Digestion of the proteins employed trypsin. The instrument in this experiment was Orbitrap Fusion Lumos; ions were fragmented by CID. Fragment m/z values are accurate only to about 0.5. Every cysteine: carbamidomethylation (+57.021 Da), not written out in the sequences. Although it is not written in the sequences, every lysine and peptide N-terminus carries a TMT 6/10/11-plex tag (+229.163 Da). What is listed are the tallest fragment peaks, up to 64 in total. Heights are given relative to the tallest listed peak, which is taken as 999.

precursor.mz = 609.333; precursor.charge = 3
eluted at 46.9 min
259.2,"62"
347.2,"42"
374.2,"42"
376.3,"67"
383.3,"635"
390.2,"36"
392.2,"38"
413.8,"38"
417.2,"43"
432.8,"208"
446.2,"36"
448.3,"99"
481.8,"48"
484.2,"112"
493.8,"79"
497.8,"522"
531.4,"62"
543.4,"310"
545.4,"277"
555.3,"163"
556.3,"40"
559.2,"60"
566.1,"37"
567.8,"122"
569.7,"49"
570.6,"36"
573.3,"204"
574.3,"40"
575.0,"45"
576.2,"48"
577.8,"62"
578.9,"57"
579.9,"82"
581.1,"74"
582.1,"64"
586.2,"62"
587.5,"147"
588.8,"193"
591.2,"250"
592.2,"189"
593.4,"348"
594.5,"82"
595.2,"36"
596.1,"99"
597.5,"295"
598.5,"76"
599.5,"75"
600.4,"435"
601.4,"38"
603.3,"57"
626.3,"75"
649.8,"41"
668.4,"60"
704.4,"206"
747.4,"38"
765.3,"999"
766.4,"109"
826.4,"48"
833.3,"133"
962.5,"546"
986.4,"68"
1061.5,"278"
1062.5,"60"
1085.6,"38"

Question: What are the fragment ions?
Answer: 347.2 = y3 | 484.2 = y4 | 555.3 = y5 | 668.4 = y6 | 765.3 = y7 | 383.3 = y7²⁺ | 432.8 = y8²⁺ | 573.3 = b3 | 704.4 = b4 | 833.3 = b5 | 962.5 = b6 | 1061.5 = b7 | 531.4 = b7²⁺ | 579.9 = b8²⁺ | 826.4 = b13²⁺ | 747.4 = y7-H2O | 556.3 = y5 iso1 | 574.3 = b3 iso1 | 766.4 = y7 iso1 | 1062.5 = b7 iso1

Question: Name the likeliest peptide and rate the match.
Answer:
#1 PVFMEEVPLAHTAR - 99%

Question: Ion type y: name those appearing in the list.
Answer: y3, y4, y5, y6, y7 and y8.

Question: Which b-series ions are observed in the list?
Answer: b3, b4, b5, b6, b7, b8 and b13.

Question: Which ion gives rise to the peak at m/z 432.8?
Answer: Ion y8²⁺ is the peak at m/z 432.8: the last 8 residues (VPLAHTAR), charge 2+.